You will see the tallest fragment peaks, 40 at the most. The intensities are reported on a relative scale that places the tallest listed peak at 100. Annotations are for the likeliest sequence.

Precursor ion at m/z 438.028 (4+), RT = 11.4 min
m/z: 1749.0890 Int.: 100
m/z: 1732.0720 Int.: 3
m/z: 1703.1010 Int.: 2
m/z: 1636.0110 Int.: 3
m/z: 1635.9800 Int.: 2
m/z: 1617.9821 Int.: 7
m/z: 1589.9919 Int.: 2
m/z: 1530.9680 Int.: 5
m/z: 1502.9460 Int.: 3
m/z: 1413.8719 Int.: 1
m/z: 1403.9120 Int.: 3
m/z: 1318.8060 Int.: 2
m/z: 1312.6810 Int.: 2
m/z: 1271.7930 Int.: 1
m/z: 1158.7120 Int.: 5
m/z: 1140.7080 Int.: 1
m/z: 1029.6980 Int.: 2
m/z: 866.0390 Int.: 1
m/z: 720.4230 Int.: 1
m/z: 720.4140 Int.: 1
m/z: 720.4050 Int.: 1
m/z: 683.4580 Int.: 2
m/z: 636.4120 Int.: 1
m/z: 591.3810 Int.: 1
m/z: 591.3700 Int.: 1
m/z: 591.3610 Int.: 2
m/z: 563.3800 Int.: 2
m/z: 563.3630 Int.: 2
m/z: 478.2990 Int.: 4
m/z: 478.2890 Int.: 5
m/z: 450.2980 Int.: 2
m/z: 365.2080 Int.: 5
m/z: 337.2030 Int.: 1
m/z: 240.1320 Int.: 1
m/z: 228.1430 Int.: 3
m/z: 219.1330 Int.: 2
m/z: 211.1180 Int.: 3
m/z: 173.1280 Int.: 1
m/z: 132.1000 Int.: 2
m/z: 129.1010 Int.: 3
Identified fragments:
- y1 +L, 132.1000
- y2 +S, 219.1330
- y9, 1029.6980
- y10 +E, 1158.7120
- y11 +I, 1271.7930
- y11²⁺, 636.4120
- b2 +AR, 228.1430
- b3 +H, 365.2080
- b4 +L, 478.2890
- b5 +I, 591.3700
- b6 +E, 720.4140
- b11, 1318.8060
- b13 +IV, 1530.9680
- b14 +S, 1617.9821
- y10-H2O, 1140.7080
- b2-NH3, 211.1180
- b12-H2O, 1413.8719
- a3, 337.2030
- a4, 450.2980
- a5, 563.3800
- a13, 1502.9460
- a14, 1589.9919
- precursor, 1749.0890
Interpretation: ARHLIEKSVRKIVSL (0.99)
Formula: C78H141N25O20
Calculated mass: 1748.0785 Da
Explained intensity: 82%
Cleavages seen: 8 of 14
Source protein: Legumain (LGMN, Q99538)
Protein positions: 341-355
Species: Homo sapiens
Residues whose order the peaks leave open: A1-R2, K7-K11, I12-V13

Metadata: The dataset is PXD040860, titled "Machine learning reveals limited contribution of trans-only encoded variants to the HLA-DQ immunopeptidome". Species: Homo sapiens. The sample: run type: fraction series; strain: IHW09061; material: HLA-homozygous B lymphoblastoid cells; medium: RPMI with 15% fetal bovine serum and sodium pyruvate; extract: HLA-DQ-bound peptides (SPVL3 antibody affinity eluate); fraction: RP-HPLC fraction 21. Proteolytic digestion was not part of the sample preparation. These spectra were measured on TripleTOF 5600.